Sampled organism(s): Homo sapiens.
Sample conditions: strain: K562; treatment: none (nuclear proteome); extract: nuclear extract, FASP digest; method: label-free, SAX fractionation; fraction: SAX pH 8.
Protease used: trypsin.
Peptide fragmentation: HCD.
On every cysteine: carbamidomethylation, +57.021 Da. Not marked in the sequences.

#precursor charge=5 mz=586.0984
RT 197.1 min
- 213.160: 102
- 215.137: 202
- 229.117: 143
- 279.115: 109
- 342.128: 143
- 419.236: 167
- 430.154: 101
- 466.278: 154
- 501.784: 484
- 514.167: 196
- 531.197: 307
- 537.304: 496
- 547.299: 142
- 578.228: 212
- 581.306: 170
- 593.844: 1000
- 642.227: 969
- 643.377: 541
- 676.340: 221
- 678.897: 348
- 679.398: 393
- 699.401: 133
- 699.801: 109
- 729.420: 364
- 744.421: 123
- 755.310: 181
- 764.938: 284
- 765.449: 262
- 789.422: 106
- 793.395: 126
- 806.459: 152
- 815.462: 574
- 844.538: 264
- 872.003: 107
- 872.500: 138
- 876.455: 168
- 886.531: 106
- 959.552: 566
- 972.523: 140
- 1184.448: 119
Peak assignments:
int(VL)	213.160
int(IT)	215.137
int(ID)	229.117
int(DGQE)	430.154
y4	466.278
y8++	501.784
b5	514.167
y9++	537.304
b6-CH4SO	578.228
y10++	593.844
b6	642.227
y11++	643.377
y12++	678.897
y12++ M+1	679.398
b13++	699.801
y13++	729.420
b7	755.310
y14++	764.938
y15-H2O++	806.459
y15++	815.462
y16++	872.003
y16++ M+1	872.500
b11	1184.448
Possible sequences:
#1 HM(ox)DGGQIDGQEITATAVLAPWPRPPPR - confident
Modifications: oxidation on M2
Molecular formula: C128H200N38O39S
Theoretical neutral mass: 2925.4556 Da
Precursor error: +0.0 ppm
Intensity explained: 69%
From protein: RNA-binding protein with serine-rich domain 1 (RNPS1, Q15287)
Protein positions: 222-248
Species: Homo sapiens